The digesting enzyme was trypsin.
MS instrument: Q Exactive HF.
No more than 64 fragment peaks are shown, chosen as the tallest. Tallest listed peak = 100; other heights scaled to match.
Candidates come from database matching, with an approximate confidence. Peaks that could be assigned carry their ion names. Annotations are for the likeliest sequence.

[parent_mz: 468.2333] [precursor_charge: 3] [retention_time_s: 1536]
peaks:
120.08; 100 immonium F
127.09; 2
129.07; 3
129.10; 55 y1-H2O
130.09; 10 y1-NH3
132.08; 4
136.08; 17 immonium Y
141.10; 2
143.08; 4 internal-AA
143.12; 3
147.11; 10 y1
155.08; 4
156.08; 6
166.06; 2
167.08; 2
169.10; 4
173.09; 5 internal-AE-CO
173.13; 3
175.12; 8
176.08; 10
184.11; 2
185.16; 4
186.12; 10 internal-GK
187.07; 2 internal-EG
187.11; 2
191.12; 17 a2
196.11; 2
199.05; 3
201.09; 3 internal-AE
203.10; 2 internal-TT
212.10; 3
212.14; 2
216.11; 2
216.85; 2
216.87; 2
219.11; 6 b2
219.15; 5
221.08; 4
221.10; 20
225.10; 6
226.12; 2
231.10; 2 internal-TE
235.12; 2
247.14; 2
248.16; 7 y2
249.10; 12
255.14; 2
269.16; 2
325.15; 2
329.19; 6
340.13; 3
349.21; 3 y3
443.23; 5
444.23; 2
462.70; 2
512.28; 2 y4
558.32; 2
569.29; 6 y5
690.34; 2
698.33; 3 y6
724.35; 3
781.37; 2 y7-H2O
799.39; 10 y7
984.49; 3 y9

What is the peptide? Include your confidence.
FAAEGKTEGYTTK (prob. 99%)